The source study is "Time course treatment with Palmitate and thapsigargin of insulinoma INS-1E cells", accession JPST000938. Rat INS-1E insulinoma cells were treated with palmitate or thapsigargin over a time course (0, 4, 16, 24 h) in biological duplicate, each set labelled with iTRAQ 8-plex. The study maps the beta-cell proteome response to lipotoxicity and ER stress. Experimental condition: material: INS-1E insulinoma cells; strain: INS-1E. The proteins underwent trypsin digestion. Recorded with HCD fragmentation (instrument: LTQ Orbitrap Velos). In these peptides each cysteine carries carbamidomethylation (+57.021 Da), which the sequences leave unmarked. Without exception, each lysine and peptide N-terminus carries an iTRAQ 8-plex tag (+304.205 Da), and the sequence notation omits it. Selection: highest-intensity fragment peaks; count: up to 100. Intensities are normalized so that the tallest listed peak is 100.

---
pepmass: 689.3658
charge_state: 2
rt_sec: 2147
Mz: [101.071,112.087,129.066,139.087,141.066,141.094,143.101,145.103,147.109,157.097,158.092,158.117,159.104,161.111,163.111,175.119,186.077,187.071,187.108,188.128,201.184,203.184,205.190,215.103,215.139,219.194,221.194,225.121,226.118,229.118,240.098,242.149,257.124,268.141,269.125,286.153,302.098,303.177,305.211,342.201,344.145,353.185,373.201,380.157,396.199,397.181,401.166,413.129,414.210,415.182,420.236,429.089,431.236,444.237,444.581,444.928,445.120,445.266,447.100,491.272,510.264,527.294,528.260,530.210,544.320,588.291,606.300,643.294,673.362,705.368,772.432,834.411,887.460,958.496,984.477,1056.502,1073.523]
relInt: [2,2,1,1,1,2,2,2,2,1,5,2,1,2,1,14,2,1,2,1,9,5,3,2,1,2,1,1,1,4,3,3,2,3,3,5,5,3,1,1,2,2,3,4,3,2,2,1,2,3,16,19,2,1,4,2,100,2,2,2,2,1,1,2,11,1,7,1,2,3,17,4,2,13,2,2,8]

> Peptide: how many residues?
9 residues.

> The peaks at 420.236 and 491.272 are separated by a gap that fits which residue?
A gap of 71.036 fits alanine (A), residue mass 71.037.

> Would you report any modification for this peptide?
Yes, the following: deamidation on N1.

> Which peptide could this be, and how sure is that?
N(+0.98)ADVELQQR (very high, 99%)

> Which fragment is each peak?
101.071 (immonium Q), 112.087 (immonium R-NH3), 158.092 (y1-NH3), 175.119 (y1), 286.153 (y2-NH3), 303.177 (y2), 305.211 (cleaved tag), 342.201 (int. VEL), 344.145 (int. DVE), 414.210 (y3-NH3), 415.182 (int. ADVE), 420.236 (b1), 431.236 (y3), 444.237 (y7²⁺), 491.272 (b2), 527.294 (y4-NH3), 544.320 (y4), 588.291 (b3-H2O), 606.300 (b3), 673.362 (y5), 705.368 (b4), 772.432 (y6), 834.411 (b5), 887.460 (y7), 958.496 (y8)

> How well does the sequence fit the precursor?
From the calculated m/z, 689.3674, an error of -2.3 ppm follows.

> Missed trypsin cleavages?
None.

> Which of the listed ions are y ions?
y1, y2, y3, y4, y5, y6, y7 and y8.

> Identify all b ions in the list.
b1, b2, b3, b4 and b5.